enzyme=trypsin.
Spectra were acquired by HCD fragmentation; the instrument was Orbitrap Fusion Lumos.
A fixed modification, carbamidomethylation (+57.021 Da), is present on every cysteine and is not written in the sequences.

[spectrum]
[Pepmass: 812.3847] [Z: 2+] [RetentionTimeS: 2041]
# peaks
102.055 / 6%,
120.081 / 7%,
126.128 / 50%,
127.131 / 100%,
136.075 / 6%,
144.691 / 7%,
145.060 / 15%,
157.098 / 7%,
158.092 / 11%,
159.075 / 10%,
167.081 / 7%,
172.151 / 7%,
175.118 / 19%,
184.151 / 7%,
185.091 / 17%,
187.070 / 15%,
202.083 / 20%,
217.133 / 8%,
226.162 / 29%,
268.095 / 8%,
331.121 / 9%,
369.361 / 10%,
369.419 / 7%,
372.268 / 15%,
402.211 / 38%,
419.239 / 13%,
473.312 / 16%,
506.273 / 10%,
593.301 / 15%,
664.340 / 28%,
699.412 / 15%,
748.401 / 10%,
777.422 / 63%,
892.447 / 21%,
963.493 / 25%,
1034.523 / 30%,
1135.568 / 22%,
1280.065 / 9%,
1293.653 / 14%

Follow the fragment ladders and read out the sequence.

Neutral mass 1622.755 Da (precursor m/z 812.3847, 2+).

y-ion ladder, read starting at the C-terminus, from H2O plus a proton (19.018):
y1 175.118: +156.100 = R
y3 419.239: +244.121 = a mass that would fit F + P, or L/I + M
y4 506.273: +87.034 = S
y5 593.301: +87.028 = S
y6 664.340: +71.039 = A
y7 777.422: +113.082 = L/I
y8 892.447: +115.025 = D
y9 963.493: +71.046 = A
y10 1034.523: +71.030 = A
y11 1135.568: +101.045 = T
Whole peptide (MH+) minus the last y ion: 488.19 = a gap of unknown composition

Series: b; read from: N-terminus; start: a proton (1.007):
b2 145.060: +144.053 = a mass that would fit G + S
b3 202.083: +57.023 = G
b4 331.121: +129.038 = E

b 331.121 plus y 1135.568 differs from the neutral mass plus two protons by 158.08 = a mass that would fit A + S, or G + T

That gives [144.053]GE[158.08]TAADLASS[244.121]R; these steps do not settle the rest. Mass does not tell L from I, so L stands for either.

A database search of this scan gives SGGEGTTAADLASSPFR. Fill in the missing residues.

144.053 = SG (calculated 144.053)
158.08 = GT (calculated 158.069)
244.121 = PF (calculated 244.121)
Whole peptide: calculated 1622.754 Da, measured 1622.755.

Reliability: 99%
Fragment ions:
777.422 → y7
402.211 → y3-17
1034.523 → y10
664.340 → y6
963.493 → y9
1135.568 → y11
892.447 → y8
202.083 → b3
175.118 → y1
185.091 → internal-SP
187.070 → internal-GE
145.060 → b2
593.301 → y5
419.239 → y3
158.092 → y1-17
159.075 → internal-GT
506.273 → y4
331.121 → b4
157.098 → internal-SP-28
120.081 → immonium F
167.081 → internal-SP-18
102.055 → immonium E